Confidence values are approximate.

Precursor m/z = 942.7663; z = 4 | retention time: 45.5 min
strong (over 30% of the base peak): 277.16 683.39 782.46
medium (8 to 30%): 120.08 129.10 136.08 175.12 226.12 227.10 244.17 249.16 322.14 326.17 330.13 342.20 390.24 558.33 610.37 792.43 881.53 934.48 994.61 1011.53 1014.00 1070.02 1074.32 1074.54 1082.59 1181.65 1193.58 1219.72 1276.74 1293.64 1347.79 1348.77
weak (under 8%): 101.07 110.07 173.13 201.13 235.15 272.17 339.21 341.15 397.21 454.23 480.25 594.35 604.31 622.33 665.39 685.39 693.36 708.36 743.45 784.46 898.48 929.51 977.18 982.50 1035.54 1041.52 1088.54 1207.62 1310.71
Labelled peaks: 175.12: y_1 +R | 272.17: y_2 +P | 683.39: y_6 | 342.20: y_6^2 | 782.46: y_7 +V | 881.53: y_8 +V | 994.61: y_9 +L | 1219.72: y_11 +PQ | 610.37: y_11^2 | 1276.74: y_12 +G | 1347.79: y_13 +A | 277.16: b_2 +YL | 390.24: b_3 +L | 558.33: b_5 +PA | 898.48: b_8 +PQD | 1082.59: b_10 +LA | 1181.65: b_11 +V | 1310.71: b_12 +E | 665.39: y_13-H2O^2 | 249.16: a_2 | 173.13: int(VT-CO) | 201.13: int(VT) | 226.12: int(PQ) | 227.10: int(PE) | 326.17: int(PEV) | 339.21: int(PQL) | 341.15: int(PQD) | 397.21: int(PEVA) | 454.23: int(PQDL) | 622.33: int(PAPQDL) | 101.07: immonium Q | 136.08: immonium Y
Proposed peptide: YLLPAPQDLAVETQGVDPEVATIAGPQLVVPVTNPR, 90%
PTMs: none
Chemical formula: C170H275N43O53
Precursor mass error: +5.7 ppm
Intensity explained: 62%
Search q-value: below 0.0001
Observed mass: 3767.036 Da
Order not fixed by the main ion series: Y1-L2, P4-A5, P6-D8, L9-A10, T13-I23, P26-Q27, P31-N34

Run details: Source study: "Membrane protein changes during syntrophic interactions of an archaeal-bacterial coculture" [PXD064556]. Species listed for the study: Nitratidesulfovibrio vulgaris str. Hildenborough and Methanococcus maripaludis S2. Sample conditions: material: whole cells; medium: CCMA medium, anaerobic, 37 °C; time: stationary phase. Digestion protease: trypsin. Instrument used: Orbitrap Exploris 480. Fragmentation used: HCD.